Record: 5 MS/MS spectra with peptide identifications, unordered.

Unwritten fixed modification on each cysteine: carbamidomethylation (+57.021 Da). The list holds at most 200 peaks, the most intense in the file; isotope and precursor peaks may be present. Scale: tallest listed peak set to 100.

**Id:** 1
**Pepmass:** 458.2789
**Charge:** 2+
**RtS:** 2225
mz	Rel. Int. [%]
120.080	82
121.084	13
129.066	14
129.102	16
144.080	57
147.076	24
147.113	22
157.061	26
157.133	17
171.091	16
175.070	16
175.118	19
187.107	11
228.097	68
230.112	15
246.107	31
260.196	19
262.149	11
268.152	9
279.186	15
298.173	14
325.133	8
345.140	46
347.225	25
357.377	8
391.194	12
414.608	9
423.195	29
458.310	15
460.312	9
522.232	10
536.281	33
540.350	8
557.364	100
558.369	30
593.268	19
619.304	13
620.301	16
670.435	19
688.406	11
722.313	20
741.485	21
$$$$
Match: SSAIPISLK - confident, 99%
Formula: C41H74N10O13 | Theoretical neutral mass: 914.5437 Da | Intensity explained: 45% | Cleavages seen: 7 of 8 | Protein: C2H2-type domain-containing protein (rcat-1, O44505) | Species: Caenorhabditis elegans | Measured neutral mass: 914.543 Da | Stretches of unproven order: none
Fragment assignments: y_1-H2O (129.102) | a_2 (147.076) | y_1 (147.113) | b_2-H2O (157.061) | b_2 (175.070) | b_3-H2O (228.097) | b_3 (246.107) | y_2 (260.196) | y_5++ (279.186) | int PIS (298.173) | y_3 (347.225) | y_4 (460.312) | y_5 (557.364) | y_5 isotope (558.369) | y_7 (741.485)

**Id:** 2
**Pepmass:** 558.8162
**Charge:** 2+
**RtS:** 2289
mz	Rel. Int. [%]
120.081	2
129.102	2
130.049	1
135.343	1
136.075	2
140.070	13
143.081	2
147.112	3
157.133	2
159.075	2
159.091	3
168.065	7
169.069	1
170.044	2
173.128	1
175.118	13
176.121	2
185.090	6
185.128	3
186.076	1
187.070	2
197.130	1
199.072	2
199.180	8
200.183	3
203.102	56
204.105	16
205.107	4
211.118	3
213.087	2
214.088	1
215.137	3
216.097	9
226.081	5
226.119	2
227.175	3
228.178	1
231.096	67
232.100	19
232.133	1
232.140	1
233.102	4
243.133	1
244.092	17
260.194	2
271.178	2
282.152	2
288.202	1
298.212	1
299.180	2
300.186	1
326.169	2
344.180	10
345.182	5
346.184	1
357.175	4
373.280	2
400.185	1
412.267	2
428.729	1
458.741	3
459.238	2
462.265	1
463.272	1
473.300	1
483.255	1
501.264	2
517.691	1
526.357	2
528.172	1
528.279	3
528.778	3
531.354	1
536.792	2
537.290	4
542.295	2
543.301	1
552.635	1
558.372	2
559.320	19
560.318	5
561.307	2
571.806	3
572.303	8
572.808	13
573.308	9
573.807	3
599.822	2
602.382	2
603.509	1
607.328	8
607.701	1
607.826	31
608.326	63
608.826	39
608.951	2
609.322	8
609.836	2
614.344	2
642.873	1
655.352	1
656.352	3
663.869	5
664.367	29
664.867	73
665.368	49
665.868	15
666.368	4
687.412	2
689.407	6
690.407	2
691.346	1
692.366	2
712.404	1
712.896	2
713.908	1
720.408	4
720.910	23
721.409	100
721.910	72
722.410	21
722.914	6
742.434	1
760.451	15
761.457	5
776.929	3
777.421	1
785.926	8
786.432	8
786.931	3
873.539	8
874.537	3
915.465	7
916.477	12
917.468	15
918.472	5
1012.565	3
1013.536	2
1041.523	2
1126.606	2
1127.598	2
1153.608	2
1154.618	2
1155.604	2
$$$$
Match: NEIASASALLK - probable, 90%
Formula: C48H85N13O17 | Theoretical neutral mass: 1115.6186 Da | Intensity explained: 8% | Cleavages seen: 8 of 10 | Protein: Serine/threonine-protein kinase tousled-like 1 (tlk-1, P34314) | Species: Caenorhabditis elegans | Measured neutral mass: 1115.618 Da | Stretches of unproven order: N1-E2, S7-A8
Fragment assignments: y_1-H2O (129.102) | y_1 (147.112) | a_2 (216.097) | b_2-H2O (226.081) | b_2 (244.092) | y_2 (260.194) | b_3 (357.175) | y_3 (373.280) | y_5 (531.354) | y_6 (602.382) | y_7 (689.407) | y_7 isotope (690.407) | y_8-H2O (742.434) | y_8 (760.451) | y_8 isotope (761.457) | y_9 (873.539) | y_9 isotope (874.537)

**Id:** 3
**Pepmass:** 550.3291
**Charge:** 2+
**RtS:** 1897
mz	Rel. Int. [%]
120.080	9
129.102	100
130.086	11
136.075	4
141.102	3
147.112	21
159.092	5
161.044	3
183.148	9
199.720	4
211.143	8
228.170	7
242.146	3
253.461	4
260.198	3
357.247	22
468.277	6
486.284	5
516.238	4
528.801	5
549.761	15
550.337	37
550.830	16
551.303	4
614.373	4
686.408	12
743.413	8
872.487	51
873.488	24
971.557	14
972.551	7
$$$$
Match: KVWTVEPLK - confident, 99%
Formula: C53H86N12O13 | Theoretical neutral mass: 1098.6437 Da | Intensity explained: 70% | Cleavages seen: 7 of 8 | Protein: Amine oxidase domain-containing protein (glf-1, G5ECS4) | Species: Caenorhabditis elegans | Measured neutral mass: 1098.644 Da | Stretches of unproven order: T4-V5
Fragment assignments: y_1-H2O (129.102) | y_1-NH3 (130.086) | y_1 (147.112) | W immonium (159.092) | b_2-NH3 (211.143) | b_2 (228.170) | y_2 (260.198) | y_3 (357.247) | y_4-H2O (468.277) | y_4 (486.284) | b_5 (614.373) | y_6 (686.408) | b_6 (743.413) | y_7 (872.487) | y_7 isotope (873.488) | y_8 (971.557)

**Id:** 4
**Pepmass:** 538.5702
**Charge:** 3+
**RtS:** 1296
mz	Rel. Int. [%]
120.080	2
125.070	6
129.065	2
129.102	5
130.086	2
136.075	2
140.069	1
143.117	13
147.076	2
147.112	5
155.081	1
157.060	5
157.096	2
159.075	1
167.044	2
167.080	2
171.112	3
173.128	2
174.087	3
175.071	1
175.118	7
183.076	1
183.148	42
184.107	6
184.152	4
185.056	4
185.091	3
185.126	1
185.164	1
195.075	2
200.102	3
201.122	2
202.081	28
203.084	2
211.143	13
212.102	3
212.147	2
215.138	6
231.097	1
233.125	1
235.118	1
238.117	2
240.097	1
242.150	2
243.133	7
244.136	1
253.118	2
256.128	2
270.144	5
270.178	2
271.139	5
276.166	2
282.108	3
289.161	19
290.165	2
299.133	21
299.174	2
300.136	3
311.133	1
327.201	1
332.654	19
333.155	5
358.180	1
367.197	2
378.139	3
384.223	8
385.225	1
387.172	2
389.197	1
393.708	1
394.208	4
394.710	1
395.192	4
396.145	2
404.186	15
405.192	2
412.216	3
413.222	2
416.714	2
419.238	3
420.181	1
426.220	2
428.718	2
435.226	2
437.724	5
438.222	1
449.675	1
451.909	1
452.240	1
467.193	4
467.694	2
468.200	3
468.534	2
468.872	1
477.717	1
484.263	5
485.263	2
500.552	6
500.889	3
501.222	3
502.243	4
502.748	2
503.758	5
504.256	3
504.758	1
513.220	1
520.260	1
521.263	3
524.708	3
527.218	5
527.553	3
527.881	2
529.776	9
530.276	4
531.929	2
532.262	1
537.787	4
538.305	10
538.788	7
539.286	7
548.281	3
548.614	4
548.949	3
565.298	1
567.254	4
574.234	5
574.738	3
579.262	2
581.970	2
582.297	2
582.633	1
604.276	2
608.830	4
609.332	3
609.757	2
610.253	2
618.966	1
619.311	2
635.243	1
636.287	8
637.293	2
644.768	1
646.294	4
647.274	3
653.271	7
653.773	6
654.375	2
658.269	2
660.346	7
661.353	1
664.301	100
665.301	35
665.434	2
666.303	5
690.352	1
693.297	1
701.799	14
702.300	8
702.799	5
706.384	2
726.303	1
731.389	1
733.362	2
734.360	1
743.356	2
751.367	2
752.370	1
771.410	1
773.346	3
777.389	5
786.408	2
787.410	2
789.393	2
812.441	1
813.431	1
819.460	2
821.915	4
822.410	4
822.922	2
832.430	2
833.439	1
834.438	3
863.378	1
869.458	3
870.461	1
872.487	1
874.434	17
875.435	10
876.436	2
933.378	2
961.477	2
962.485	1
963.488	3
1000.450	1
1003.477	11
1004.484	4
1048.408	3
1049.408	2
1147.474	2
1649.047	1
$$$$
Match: NPPSAVDCHGCPFR - confident, 99%
Formula: C67H100N22O21S2 | Theoretical neutral mass: 1612.6875 Da | Intensity explained: 32% | Cleavages seen: 12 of 13 | Protein: DNA primase large subunit (pri-2, O02334) | Species: Caenorhabditis elegans | Measured neutral mass: 1612.689 Da | Stretches of unproven order: P12-F13
Fragment assignments: F immonium (120.080) | y_1 (175.118) | a_2 (184.107) | b_2-NH3 (195.075) | b_2 (212.102) | int PSA-H2O (238.117) | int PSA (256.128) | y_6++ (387.172) | y_3 (419.238) | y_7++ (467.193) | y_7++ isotope (467.694) | y_12+++ (468.200) | y_12+++ isotope (468.534) | y_12+++ 2nd isotope (468.872) | y_13+++ (500.552) | y_13+++ isotope (500.889) | y_13+++ 2nd isotope (501.222) | y_8++ (524.708) | b_6-H2O (548.281) | y_9++ (574.234) | y_9++ isotope (574.738) | y_4 (579.262) | y_10++ (609.757) | y_10++ isotope (610.253) | y_5 (636.287) | y_5 isotope (637.293) | y_11-NH3++ (644.768) | y_11++ (653.271) | y_11++ isotope (653.773) | b_7-NH3 (664.301) | b_7-NH3 isotope (665.301) | b_7-NH3 2nd isotope (666.303) | y_12-NH3++ (693.297) | y_12++ (701.799) | y_12++ isotope (702.300) | y_12++ 2nd isotope (702.799) | y_6 (773.346) | y_7 (933.378) | y_8 (1048.408) | y_8 isotope (1049.408) | y_9 (1147.474)

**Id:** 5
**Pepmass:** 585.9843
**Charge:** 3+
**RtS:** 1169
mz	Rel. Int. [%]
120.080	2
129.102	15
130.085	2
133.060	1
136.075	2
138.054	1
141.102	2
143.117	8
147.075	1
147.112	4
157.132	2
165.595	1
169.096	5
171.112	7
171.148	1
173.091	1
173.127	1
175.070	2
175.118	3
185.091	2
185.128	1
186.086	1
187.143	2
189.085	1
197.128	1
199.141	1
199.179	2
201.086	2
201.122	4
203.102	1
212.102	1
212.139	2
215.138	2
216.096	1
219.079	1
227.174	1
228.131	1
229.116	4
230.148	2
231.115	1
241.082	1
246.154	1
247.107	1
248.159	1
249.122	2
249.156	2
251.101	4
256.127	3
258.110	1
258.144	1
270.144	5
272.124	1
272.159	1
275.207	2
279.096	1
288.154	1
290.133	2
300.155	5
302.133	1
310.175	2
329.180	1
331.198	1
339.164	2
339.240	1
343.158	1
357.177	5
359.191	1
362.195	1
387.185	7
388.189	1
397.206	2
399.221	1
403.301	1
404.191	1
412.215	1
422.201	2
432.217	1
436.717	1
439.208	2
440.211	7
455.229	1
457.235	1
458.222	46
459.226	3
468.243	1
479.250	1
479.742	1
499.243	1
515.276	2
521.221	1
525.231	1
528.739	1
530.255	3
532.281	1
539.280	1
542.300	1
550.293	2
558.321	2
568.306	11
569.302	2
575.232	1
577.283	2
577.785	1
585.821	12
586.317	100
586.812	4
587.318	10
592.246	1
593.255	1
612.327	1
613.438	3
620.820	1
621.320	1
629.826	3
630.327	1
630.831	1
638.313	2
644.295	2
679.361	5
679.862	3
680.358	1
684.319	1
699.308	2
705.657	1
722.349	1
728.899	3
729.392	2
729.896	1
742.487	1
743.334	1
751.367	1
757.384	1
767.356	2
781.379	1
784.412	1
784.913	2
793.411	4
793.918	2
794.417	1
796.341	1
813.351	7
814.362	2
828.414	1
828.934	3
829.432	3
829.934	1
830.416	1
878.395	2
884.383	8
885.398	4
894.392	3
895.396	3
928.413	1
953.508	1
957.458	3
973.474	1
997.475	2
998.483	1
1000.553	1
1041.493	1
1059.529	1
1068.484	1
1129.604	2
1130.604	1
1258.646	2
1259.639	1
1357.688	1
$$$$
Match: VAEVVEEEEEPIKKK - confident, 99%
Formula: C77H130N18O28 | Theoretical neutral mass: 1754.9302 Da | Intensity explained: 19% | Cleavages seen: 11 of 14 | Protein: Ground-like domain-containing protein (grl-7, O18015) | Species: Caenorhabditis elegans | Measured neutral mass: 1754.931 Da | Stretches of unproven order: P11-I12
Fragment assignments: y_1-H2O (129.102) | y_1-NH3 (130.085) | a_2 (143.117) | y_1 (147.112) | b_2 (171.112) | a_3 (272.159) | y_2 (275.207) | b_3 (300.155) | b_4 (399.221) | y_3 (403.301) | y_5 (613.438) | y_10-H2O++ (620.820) | y_10-H2O++ isotope (621.320) | y_10++ (629.826) | y_10++ isotope (630.327) | y_10++ 2nd isotope (630.831) | y_11++ (679.361) | y_11++ isotope (679.862) | y_11++ 2nd isotope (680.358) | y_12++ (728.899) | y_13-H2O++ (784.412) | y_13-H2O++ isotope (784.913) | y_13++ (793.411) | y_13++ isotope (793.918) | y_13++ 2nd isotope (794.417) | y_14++ (828.934) | y_14++ isotope (829.432) | y_14++ 2nd isotope (829.934) | y_8 (1000.553) | y_9 (1129.604) | y_9 isotope (1130.604) | y_10 (1258.646) | y_10 isotope (1259.639)

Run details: Species of origin: Caenorhabditis elegans. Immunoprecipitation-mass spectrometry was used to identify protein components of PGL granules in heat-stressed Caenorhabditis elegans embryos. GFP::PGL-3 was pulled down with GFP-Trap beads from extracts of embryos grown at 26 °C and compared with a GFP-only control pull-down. The enzyme used for digestion was trypsin. The peptide ions were fragmented by HCD; the mass spectrometer was Orbitrap Exploris 480.